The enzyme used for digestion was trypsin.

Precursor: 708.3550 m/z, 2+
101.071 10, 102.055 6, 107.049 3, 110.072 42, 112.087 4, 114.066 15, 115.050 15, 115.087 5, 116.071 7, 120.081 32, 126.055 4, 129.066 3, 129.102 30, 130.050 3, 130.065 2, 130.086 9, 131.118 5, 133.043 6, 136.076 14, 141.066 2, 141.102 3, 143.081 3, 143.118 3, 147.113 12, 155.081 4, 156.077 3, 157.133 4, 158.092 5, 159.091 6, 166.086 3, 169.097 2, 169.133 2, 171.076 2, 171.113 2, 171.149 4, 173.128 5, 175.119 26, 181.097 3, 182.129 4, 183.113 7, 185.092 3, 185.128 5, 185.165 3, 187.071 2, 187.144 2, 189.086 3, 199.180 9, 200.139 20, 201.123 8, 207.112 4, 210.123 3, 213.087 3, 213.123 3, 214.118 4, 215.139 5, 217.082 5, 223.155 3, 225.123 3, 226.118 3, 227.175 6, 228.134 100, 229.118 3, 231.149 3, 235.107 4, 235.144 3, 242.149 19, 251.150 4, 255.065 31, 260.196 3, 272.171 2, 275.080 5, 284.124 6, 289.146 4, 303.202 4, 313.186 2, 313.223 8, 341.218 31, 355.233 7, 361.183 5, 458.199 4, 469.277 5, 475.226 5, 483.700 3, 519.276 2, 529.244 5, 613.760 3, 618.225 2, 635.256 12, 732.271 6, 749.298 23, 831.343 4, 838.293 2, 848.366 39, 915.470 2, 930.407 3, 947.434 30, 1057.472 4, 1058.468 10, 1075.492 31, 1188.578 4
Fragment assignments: imm Q (101.071); imm E (102.055); imm R-NH3 (112.087); b1 (115.050); imm C(cam) (133.043); y1-NH3 (158.092); y1 (175.119); internal-GE (187.071); internal-LI-CO (199.180); a2 (200.139); b2-H2O (210.123); internal-VN (214.118); internal-LI (227.175); b2 (228.134); internal-IQ (242.149); internal-NC[+57.0215] (275.080); internal-VVN (313.186); a3 (313.223); b3 (341.218); internal-LIQ (355.233); y3 (361.183); y4-NH3 (458.199); b4 (469.277); y4 (475.226); y9-H2O^2 (529.244); y5-NH3 (618.225); y5 (635.256); y6-NH3 (732.271); y6 (749.298); y7-NH3 (831.343); y7 (848.366); y8-NH3 (930.407); y8 (947.434); y9-NH3 (1058.468); y9 (1075.492); y10 (1188.578)
Peptide call: [+43.0058]-ALIQVVNC[+57.0215]NGER (confidence 90%)
PTMs: carbamylation on the N-terminus and carbamidomethylation on C8
Calculated monoisotopic mass: 1414.6987 Da
Backbone bonds with an ion: 10 of 11
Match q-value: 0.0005
Neutral mass: 1414.695 Da